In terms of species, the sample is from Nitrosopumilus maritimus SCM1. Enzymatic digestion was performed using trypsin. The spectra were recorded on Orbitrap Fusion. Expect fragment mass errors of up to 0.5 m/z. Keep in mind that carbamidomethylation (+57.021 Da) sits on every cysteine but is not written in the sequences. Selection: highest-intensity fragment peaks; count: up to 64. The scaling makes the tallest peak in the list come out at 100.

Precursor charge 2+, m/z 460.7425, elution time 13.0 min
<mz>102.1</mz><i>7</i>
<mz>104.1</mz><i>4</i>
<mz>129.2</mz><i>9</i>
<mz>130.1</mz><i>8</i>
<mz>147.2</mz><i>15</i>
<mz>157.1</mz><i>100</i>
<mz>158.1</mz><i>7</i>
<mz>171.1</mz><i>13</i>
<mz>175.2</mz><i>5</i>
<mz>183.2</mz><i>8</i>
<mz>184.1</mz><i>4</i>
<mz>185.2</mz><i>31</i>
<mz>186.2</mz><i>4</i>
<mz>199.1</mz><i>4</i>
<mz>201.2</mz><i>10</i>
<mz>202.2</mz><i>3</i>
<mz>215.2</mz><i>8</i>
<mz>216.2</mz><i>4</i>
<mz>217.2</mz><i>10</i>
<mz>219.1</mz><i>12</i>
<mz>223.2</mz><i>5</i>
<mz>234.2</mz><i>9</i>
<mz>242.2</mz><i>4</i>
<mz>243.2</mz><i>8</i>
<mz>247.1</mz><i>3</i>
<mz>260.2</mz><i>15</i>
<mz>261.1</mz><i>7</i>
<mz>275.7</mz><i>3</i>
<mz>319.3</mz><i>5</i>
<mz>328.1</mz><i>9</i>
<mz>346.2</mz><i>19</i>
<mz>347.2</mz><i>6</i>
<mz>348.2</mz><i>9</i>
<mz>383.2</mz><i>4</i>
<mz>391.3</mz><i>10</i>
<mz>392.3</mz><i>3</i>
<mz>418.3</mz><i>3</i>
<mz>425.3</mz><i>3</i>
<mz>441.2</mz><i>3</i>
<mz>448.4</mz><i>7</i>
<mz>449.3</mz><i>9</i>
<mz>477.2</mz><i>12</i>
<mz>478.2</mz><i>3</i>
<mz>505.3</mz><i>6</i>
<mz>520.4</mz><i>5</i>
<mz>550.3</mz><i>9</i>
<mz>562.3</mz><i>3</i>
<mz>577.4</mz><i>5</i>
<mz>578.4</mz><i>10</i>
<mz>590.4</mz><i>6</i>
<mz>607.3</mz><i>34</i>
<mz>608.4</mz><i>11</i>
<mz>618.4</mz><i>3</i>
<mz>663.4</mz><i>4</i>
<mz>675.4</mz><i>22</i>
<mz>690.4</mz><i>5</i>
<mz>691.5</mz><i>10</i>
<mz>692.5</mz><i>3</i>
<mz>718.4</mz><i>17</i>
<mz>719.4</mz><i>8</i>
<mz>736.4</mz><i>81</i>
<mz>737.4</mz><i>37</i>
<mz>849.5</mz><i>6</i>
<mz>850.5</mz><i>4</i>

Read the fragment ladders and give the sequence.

The precursor at m/z 460.7425, charge 2+, has a neutral mass of 919.470 Da.

From a start of water plus a proton (19.018), the y ions read from the C-terminal end:
y1 147.2: +128.2 = K/Q
y2 260.2: +113.0 = L/I
y3 391.3: +131.1 = M
y4 520.4: +129.1 = E
y5 607.3: +86.9 = S
y6 736.4: +129.1 = E
y7 849.5: +113.1 = L/I
From the end of the y ladder to the whole peptide (MH+): 71.0 = A

The sequence assigned to this spectrum is ALESEMIK, and its computed mass is 919.468 Da. Note that the steps do not separate L from I or K from Q.

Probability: 0.99
Explained peaks: [(104.1, "imm(M)"), (129.2, "y1-H2O"), (147.2, "y1"), (157.1, "a2"), (185.2, "b2"), (242.2, "y2-H2O"), (243.2, "y2-NH3"), (260.2, "y2"), (383.2, "b4-H2O"), (391.3, "y3"), (392.3, "y3 13C"), (425.3, "y7^2"), (520.4, "y4"), (590.4, "y5-NH3"), (607.3, "y5"), (608.4, "y5 13C"), (718.4, "y6-H2O"), (736.4, "y6"), (737.4, "y6 13C"), (849.5, "y7"), (850.5, "y7 13C")]